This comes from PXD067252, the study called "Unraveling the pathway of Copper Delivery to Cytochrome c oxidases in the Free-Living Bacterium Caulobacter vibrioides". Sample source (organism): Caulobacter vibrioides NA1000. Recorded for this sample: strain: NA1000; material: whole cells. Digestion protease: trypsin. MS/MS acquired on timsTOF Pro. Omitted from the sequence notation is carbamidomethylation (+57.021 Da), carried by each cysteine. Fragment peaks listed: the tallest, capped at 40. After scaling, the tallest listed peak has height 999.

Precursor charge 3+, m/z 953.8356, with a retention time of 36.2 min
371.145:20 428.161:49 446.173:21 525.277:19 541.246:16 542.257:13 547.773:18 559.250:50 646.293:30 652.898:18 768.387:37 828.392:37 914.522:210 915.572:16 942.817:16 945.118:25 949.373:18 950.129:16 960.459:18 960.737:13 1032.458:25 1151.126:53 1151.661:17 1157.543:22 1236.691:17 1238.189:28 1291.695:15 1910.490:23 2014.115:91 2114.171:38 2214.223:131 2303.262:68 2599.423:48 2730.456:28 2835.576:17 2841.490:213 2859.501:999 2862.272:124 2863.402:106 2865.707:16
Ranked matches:
1. EMQGLSTVADPRPSSPPSGPEILIRPK 0.90
Modifications: none
Formula: C124H207N35O40S
Precursor error: -3.9 ppm
Share of listed intensity explained: 67%
Cleavages seen: 7 of 26
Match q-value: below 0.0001
From protein: Cation/multidrug efflux pump AcrB (acrB, A0A0H3CCS3)
Species: Caulobacter vibrioides
Neutral mass: 2858.485 Da
Interpreted peaks:
ion	m/z
b3-H2O+	371.145
b4-H2O+	428.161
b4+	446.173
internal PRPSS	525.277
b5-H2O+	541.246
b5+	559.250
b6+	646.293
b8-H2O+	828.392
y17++	914.522
b10+	1032.458
y22++	1151.126
y25-NH3++	1291.695
y19+	2014.115
y21+	2214.223
y25+	2599.423
y26+	2730.456
parent+	2859.501